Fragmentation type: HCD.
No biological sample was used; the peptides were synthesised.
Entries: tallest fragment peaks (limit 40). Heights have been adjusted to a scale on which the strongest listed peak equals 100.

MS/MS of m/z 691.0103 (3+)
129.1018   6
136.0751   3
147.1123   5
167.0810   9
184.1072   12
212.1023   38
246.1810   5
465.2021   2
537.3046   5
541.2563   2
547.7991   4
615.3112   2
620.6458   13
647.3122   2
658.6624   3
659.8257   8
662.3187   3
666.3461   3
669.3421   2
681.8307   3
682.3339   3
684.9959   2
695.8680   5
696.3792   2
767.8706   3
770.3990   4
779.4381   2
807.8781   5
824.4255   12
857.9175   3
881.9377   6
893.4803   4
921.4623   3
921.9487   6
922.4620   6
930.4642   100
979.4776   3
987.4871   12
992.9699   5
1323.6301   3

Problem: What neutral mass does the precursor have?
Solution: 2070.009 Da, found by subtracting 1.00728 from the m/z and multiplying the difference by 3.

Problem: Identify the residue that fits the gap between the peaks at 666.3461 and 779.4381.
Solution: Measured gap 113.0920 versus residue mass 113.0841: a match to leucine or isoleucine (L/I).

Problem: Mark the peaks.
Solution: y1 +K = 147.11, y2 +V = 246.18, y4 +YQ = 537.30, y5 +E = 666.35, y6 +L = 779.44, y7 +N = 893.48, y11++ = 695.87, y13++ +QE = 824.43, y14++ +D = 881.94, y15++ +P = 930.46, y15+++ = 620.65, y16++ +N = 987.49, y16+++ = 658.66, b2 +PN = 212.10, b13++ = 767.87, y1-H2O = 129.10, y15-H2O++ = 921.46, y15-NH3++ = 921.95, a2 = 184.11, prec-H2O+++ = 685.00, imm Y = 136.08

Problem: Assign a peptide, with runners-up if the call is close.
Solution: PNPDQEQRNVNLEYQVK
P(correct): 0.99
Could also be: none found